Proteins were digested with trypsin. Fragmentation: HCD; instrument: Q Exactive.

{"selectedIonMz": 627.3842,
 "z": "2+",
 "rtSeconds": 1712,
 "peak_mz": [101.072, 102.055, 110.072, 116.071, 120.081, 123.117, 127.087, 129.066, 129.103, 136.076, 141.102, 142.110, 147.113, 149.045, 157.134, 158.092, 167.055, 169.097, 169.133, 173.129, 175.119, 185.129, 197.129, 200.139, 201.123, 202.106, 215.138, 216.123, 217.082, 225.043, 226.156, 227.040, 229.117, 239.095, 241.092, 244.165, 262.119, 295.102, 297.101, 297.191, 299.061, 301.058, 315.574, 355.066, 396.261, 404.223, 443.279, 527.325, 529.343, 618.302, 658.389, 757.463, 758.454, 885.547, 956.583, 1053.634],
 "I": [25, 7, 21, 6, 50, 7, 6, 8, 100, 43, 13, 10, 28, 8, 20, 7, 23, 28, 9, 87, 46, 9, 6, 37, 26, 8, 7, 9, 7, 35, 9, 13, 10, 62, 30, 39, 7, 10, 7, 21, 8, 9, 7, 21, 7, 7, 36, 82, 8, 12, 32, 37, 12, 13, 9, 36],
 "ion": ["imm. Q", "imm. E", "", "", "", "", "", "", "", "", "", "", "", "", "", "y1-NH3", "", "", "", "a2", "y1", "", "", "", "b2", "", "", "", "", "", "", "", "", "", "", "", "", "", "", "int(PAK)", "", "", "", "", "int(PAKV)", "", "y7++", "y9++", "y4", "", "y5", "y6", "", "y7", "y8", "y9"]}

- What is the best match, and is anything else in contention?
  1) SLPAKVEQILR: high, 99%

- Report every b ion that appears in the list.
  b2.